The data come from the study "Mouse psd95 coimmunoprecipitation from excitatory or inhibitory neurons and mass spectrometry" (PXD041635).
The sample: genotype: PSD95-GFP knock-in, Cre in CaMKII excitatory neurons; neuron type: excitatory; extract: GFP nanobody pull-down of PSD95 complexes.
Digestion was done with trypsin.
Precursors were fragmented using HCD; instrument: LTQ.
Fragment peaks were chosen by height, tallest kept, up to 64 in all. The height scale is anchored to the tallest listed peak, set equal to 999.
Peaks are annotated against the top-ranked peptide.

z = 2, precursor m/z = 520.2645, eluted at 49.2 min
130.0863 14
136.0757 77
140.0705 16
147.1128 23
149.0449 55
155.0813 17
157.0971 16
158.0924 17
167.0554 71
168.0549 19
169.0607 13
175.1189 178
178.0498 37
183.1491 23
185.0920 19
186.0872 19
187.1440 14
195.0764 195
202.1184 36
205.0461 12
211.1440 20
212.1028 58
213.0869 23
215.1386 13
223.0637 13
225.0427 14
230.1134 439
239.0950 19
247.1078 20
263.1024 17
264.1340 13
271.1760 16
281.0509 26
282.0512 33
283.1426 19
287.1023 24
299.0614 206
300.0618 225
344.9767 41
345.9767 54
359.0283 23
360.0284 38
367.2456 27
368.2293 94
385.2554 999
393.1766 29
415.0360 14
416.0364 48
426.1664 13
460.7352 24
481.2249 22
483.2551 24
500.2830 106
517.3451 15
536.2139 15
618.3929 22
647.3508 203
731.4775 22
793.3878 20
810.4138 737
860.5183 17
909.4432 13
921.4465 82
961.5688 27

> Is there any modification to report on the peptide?
None to report.

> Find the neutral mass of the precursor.
1038.514 Da, found by subtracting 1.00728 from the m/z and multiplying the difference by 2.

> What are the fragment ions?
136.08: Imm-Y, 158.09: y1-17, 175.12: y1, 183.15: internal PL-28, 202.12: a2, 211.14: internal PL, 212.10: b2-18, 213.09: b2-17, 230.11: b2, 263.10: internal FD, 271.18: y2-17, 367.25: y3-18, 368.23: y3-17, 385.26: y3, 393.18: b3, 426.17: internal YFD, 460.74: y7-18^2+, 483.26: y4-17, 500.28: y4, 647.35: y5, 793.39: y6-17, 810.41: y6, 921.45: y7-17

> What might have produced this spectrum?
TQYFDPLR, 99%